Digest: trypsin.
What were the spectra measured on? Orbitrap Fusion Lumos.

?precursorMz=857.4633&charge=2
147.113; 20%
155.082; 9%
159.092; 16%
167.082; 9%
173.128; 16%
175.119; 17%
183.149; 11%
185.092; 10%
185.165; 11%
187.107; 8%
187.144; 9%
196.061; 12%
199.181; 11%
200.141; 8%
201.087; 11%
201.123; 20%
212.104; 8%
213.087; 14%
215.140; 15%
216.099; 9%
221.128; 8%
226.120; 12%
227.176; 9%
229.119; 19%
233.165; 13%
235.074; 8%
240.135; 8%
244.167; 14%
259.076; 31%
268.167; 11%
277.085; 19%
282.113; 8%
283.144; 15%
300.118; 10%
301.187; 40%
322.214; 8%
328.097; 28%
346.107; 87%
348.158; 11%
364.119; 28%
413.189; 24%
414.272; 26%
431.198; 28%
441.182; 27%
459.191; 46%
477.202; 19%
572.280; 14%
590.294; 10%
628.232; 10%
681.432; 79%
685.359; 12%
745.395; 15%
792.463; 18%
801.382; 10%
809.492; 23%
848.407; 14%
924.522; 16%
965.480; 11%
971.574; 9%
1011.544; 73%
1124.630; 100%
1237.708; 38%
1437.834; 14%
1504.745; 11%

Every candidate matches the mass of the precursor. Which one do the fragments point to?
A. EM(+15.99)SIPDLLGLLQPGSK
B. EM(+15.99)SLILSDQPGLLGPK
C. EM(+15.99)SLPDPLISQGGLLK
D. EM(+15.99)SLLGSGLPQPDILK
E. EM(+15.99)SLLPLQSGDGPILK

B, that is, EM(+15.99)SLILSDQPGLLGPK.

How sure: high
Peak identities: [(147.113, "y1"), (155.082, "PG internal"), (173.128, "SL-28 internal"), (199.181, "LI-28 internal"), (201.123, "SL internal"), (213.087, "b2-64"), (226.120, "QP internal"), (227.176, "LI internal"), (235.074, "M(+15.99)S internal"), (244.167, "y2"), (259.076, "b2-18"), (268.167, "PGL internal"), (277.085, "b2"), (300.118, "b3-64"), (301.187, "y3"), (346.107, "b3-18"), (348.158, "M(+15.99)SL internal"), (364.119, "b3"), (414.272, "y4"), (459.191, "b4-18"), (477.202, "b4"), (572.280, "b5-18"), (590.294, "b5"), (681.432, "y7"), (685.359, "b6-18"), (792.463, "y8-17"), (809.492, "y8"), (924.522, "y9"), (1011.544, "y10"), (1124.630, "y11"), (1237.708, "y12"), (1437.834, "y14")]